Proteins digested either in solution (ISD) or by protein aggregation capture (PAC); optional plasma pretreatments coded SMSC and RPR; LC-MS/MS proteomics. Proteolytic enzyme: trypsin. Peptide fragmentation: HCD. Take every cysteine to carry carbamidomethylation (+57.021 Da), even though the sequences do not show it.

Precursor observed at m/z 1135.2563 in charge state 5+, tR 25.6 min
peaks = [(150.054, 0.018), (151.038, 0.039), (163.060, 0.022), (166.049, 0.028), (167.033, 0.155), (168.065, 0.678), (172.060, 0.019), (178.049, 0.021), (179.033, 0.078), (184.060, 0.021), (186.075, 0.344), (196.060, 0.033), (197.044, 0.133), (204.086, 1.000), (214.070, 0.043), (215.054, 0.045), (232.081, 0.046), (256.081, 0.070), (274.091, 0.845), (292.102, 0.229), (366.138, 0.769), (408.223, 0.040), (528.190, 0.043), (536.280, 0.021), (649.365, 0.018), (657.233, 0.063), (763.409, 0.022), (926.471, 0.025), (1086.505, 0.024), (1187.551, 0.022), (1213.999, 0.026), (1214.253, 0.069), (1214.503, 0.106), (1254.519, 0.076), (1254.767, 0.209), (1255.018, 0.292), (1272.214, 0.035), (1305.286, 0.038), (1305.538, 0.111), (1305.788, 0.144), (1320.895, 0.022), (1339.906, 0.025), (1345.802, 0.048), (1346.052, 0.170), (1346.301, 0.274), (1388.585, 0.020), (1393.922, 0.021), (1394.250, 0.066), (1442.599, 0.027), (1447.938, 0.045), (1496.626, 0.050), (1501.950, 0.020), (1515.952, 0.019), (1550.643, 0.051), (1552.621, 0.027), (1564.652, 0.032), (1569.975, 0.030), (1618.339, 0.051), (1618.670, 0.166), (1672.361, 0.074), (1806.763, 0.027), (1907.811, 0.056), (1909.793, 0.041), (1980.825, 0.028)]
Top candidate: no reliable match